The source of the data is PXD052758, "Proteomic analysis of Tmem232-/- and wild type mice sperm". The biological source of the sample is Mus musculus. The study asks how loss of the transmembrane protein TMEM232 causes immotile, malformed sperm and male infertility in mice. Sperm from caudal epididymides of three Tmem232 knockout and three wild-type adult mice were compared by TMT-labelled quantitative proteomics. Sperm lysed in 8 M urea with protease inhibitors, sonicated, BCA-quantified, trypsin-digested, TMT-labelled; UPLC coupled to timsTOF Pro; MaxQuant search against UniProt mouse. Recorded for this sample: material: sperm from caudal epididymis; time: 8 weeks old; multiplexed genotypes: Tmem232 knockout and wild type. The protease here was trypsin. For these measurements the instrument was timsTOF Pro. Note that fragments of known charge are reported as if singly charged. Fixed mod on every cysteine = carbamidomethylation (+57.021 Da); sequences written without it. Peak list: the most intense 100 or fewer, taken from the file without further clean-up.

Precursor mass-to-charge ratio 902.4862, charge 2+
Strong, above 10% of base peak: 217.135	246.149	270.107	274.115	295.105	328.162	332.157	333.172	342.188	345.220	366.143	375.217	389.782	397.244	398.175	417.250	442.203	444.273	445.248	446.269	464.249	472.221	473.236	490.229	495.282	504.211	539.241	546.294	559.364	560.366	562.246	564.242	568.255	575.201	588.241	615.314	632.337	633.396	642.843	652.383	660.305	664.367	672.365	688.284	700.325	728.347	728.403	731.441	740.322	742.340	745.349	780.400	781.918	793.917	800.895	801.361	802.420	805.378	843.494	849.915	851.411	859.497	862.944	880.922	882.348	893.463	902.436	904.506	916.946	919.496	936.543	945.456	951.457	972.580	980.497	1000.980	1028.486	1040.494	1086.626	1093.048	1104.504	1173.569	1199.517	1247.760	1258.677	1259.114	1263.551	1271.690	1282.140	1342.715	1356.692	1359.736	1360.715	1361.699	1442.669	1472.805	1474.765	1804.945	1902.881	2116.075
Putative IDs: {"TVMITGDNLQTAITVAR": "99%"}
PTMs: none | Molecular formula: C76H134N22O26S | Monoisotopic mass: 1802.9560 Da | Mass error: +1.0 ppm | Intensity explained: 32% | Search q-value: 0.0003 | Organism: Mus musculus | Neutral mass: 1802.958 Da | Residues the ladder does not order: T1-V2, G6-D7, T11-A12, V15-R17
Marked peaks: 859.497 y8, 1258.677 y12, 972.580 y9, 1086.626 y10, 731.441 y7, 446.269 y4, 332.157 b3, 445.248 b4, 546.294 b5, 559.364 y5, 700.325 b7-H2O, 1472.805 y14, 1359.736 y13, 793.917 y15-NH3++, 345.220 y3, 802.420 y15++, 728.403 y14-NH3++, 893.463 precursor-H2O++, 945.456 b9, 417.250 a4, 1342.715 y13-NH3